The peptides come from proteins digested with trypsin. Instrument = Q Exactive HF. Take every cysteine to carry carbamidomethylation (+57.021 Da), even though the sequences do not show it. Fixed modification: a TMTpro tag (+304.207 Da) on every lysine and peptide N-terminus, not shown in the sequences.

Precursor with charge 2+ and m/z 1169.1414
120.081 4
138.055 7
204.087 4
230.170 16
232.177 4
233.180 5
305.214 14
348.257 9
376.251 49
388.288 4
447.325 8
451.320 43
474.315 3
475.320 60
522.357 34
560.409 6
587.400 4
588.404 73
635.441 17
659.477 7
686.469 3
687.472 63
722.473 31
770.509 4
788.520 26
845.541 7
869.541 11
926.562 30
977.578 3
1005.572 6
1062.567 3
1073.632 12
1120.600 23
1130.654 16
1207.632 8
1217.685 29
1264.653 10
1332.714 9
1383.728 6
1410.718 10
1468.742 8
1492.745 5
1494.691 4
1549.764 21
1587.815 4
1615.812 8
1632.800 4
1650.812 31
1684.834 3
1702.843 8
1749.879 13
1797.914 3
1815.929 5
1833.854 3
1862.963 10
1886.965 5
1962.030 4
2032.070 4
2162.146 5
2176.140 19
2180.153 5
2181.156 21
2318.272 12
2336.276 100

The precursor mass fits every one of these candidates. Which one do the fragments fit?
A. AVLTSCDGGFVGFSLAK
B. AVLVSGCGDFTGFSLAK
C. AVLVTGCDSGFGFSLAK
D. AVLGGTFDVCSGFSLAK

Option C, AVLVTGCDSGFGFSLAK. Ion matches (b and y): 17 for A, 19 for B, 31 for C and 17 for D.

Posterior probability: 0.99
Marked peaks:
  451.320 y1 +K
  522.357 y2 +A
  635.441 y3 +L
  722.473 y4 +S
  869.541 y5 +F
  926.562 y6 +G
  1073.632 y7 +F
  1130.654 y8 +G
  1217.685 y9 +S
  1332.714 y10 +D
  1492.745 y11 +C
  1549.764 y12 +G
  1650.812 y13 +T
  1749.879 y14 +V
  1862.963 y15 +L
  1962.030 y16 +V
  376.251 b1 +A
  475.320 b2 +V
  588.404 b3 +L
  687.472 b4 +V
  788.520 b5 +T
  845.541 b6 +G
  1005.572 b7 +C
  1120.600 b8 +D
  1207.632 b9 +S
  1264.653 b10 +G
  1468.742 b12 +FG
  1615.812 b13 +F
  1702.843 b14 +S
  1815.929 b15 +L
  1886.965 b16 +A
  1632.800 y13-18
  770.509 b5-18
  1684.834 b14-18
  1797.914 b15-18
  348.257 a1
  447.325 a2
  560.409 a3
  659.477 a4
  977.578 a7
  1587.815 a13
  120.081 imm F
  305.214 tag ion